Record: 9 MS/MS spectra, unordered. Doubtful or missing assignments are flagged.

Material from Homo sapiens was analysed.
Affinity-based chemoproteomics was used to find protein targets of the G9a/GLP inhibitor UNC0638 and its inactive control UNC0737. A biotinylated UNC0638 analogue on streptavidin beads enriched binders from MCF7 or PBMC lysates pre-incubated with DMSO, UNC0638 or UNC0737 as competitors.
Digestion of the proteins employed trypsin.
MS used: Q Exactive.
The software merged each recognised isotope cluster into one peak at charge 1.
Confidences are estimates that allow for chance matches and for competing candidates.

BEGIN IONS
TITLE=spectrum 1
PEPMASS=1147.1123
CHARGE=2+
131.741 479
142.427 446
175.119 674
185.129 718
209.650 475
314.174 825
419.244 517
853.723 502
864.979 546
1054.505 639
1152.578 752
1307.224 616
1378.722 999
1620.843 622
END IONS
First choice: ALEMGAVEILIVYENLDIMR as its M+1 isotope
Match probability: 0.80
Not ruled out: something unlisted 0.20
Annotation:
y11	1378.722
b3	314.174
y9	1152.578
b2	185.129
y1	175.119
y13	1620.843
y3	419.244

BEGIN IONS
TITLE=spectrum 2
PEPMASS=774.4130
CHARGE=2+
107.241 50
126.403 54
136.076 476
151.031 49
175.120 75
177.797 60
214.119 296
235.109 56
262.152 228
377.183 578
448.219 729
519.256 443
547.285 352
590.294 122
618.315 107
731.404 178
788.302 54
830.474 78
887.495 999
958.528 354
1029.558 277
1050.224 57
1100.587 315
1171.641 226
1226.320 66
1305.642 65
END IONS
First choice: [+43.0058]-GLYAAAAGVLAGVESR
Match probability: 0.90
Annotation:
y9	887.495
b4	448.219
b3	377.183
Imm-Y	136.076
b5	519.256
y10	958.528
y5	547.285
b2	214.119
y11	1029.558
y2	262.152
y13	1171.641
y7	731.404
b6	590.294
y6	618.315
y8	830.474
y1	175.120
YA internal	235.109

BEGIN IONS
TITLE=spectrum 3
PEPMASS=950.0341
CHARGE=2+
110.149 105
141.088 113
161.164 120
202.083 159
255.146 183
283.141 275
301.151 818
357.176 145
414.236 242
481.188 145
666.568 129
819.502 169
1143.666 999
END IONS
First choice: [+43.0058]-GTVLDQVPINPSLYLVK
Match probability: 0.40
Not ruled out: something unlisted 0.60
Annotation:
y10	1143.666
b3	301.151
b3-18	283.141
b4	414.236
y7	819.502
b2	202.083
LDQ internal	357.176

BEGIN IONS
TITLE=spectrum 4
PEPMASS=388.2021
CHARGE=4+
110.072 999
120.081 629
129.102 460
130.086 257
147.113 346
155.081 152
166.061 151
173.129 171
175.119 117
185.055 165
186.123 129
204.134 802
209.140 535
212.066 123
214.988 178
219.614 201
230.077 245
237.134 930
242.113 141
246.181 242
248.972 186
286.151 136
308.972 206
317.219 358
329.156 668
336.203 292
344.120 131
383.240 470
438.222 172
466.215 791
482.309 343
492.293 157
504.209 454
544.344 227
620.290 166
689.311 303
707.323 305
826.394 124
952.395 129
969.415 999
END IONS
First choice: [+43.0058]-ERHPGSFDVVHVK
Match probability: 0.85
Not ruled out: something unlisted 0.15
Annotation:
Imm-H	110.072
b8	969.415
VH internal	237.134
b3	466.215
b2	329.156
Imm-F	120.081
VH-28 internal	209.140
y3	383.240
y1-18	129.102
PGSFD internal	504.209
y1	147.113
y4	482.309
b6	707.323
b6-18	689.311
VVH internal	336.203
y1-17	130.086
y2	246.181
a3	438.222
b5	620.290
PG internal	155.081
PGS internal	242.113
b8-17	952.395

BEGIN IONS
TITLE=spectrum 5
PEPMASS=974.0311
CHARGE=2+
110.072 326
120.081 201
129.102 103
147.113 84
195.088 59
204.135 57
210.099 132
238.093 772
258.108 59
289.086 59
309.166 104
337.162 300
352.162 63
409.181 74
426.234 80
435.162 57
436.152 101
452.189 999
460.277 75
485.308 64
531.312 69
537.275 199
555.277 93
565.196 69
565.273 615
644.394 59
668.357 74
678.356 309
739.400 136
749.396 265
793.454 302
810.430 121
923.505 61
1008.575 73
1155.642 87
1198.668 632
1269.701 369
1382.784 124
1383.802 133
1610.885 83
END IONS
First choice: [+43.0058]-GHVDILAPTVQELAALEK
Match probability: 0.85
Not ruled out: something unlisted 0.15
Annotation:
b4	452.189
b2	238.093
y11	1198.668
b5	565.273
y12	1269.701
Imm-H	110.072
b6	678.356
b3	337.162
b7	749.396
a5	537.275
a2	210.099
y13	1382.784
a3	309.166
y1-18	129.102
PTVQE internal	555.277
y1	147.113
y15	1610.885
PTVQ internal	426.234
y4	460.277
PTVQEL internal	668.357
y5	531.312
HVD internal	352.162
y6	644.394
QE internal	258.108

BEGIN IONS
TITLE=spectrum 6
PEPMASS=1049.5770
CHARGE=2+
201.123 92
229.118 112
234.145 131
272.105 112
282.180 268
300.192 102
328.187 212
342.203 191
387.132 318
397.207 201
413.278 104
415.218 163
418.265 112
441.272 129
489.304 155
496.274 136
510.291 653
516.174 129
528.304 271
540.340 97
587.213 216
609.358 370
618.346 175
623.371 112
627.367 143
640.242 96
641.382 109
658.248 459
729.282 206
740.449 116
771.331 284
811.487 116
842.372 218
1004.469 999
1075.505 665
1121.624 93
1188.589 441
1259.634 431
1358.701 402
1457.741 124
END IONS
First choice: LSVLDLVVALAPCADEAAISK
Match probability: 0.99
Annotation:
y10	1004.469
y11	1075.505
b5-18	510.291
y12	1188.589
y13	1259.634
y14	1358.701
PCAD internal	387.132
b5	528.304
b3-18	282.180
PCADEA internal	587.213
VLD internal	328.187
LDL internal	342.203
y6	618.346
SVLD internal	415.218
y5	489.304
y2	234.145
PCADE internal	516.174
VLDL internal	441.272
b7	740.449
LD internal	229.118
y4	418.265
b6-18	623.371
APC internal	272.105
b6	641.382
b4	413.278
b3	300.192
b2	201.123

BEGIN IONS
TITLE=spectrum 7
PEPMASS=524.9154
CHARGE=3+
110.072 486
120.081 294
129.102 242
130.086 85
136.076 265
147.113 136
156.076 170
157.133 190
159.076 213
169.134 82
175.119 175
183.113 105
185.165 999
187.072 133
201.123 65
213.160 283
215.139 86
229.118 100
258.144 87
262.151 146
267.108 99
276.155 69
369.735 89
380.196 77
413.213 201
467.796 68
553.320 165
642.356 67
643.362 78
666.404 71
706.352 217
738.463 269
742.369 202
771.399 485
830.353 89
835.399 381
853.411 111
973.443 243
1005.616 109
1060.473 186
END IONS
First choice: VLDANSCQSELHEK
Match probability: 0.99
Annotation:
a2	185.165
Imm-H	110.072
b2	213.160
y8	973.443
y1-18	129.102
DA-28 internal	159.076
y6	742.369
y3	413.213
y9	1060.473
y1	147.113
DA internal	187.072
y7-17	853.411
LD internal	229.118
HE internal	267.108
y2-18	258.144
y1-17	130.086
y2	276.155
LD-28 internal	201.123

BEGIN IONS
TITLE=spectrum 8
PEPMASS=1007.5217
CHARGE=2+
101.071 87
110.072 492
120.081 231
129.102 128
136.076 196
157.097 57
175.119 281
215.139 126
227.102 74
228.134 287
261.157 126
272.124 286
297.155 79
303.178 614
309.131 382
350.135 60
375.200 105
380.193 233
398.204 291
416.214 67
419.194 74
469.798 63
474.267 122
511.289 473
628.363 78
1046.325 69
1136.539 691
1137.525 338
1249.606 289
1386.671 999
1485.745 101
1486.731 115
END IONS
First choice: [+43.0058]-LASTLVHLGEYQAAVDGAR
Match probability: 0.85
Not ruled out: something unlisted 0.15
Annotation:
y13	1386.671
y11	1136.539
y3	303.178
Imm-H	110.072
b5-18	511.289
b4-18	398.204
y12	1249.606
b2	228.134
VDG internal	272.124
y1	175.119
Imm-Y	136.076
a1	129.102
TL internal	215.139
y14	1485.745
Imm-Q	101.071
b3-18	297.155
b6	628.363
b4	416.214
GEY internal	350.135
b1	157.097

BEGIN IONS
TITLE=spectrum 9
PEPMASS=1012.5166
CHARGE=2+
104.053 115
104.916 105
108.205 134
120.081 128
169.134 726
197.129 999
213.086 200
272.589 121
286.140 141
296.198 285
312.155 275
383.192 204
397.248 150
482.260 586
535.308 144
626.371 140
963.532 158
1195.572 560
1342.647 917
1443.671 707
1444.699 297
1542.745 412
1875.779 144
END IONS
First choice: VADPVVTFCETVVETSSLK
Match probability: 0.90
Annotation:
PV internal	197.129
y12	1342.647
PV-28 internal	169.134
b5	482.260
y11	1195.572
y14	1542.745
PVV internal	296.198
DPV internal	312.155
b4	383.192
DP internal	213.086
y9	963.532
y5	535.308
b3	286.140
Imm-F	120.081